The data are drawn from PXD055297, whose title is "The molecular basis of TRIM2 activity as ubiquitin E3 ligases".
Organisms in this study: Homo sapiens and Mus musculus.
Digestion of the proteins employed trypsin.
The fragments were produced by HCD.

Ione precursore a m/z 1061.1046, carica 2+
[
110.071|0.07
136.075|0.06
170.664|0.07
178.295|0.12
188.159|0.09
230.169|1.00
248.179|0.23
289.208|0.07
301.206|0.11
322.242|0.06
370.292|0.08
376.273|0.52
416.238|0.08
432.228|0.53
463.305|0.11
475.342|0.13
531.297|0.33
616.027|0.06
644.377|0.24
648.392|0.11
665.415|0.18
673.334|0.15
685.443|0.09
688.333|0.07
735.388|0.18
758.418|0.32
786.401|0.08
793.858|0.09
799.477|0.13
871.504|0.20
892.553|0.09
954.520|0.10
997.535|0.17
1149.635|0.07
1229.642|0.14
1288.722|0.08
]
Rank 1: (+229.16)-SDVINLTEQVQW(+3.99)VK(+229.16) 90%
Molecular formula: C89[13C]8H159N21[15N]2O29 | Error: +3.0 ppm | Bonds covered: 10 of 13 | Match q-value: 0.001 | From protein: Leucyl-cystinyl aminopeptidase (Lnpep, Q8C129) | Organism: Mus musculus | Precursor neutral mass: 2120.195 Da
Matched peaks: 230.169: cleaved tag; 432.228: b(2); 376.273: y(1); 531.297: b(3); 758.418: b(5); 644.377: b(4); 871.504: b(6); 665.415: y(3); 1229.642: b(9); 475.342: y(2); 648.392: y(3)-NH3; 892.553: y(5); 1149.635: y(7); 289.208: a(1)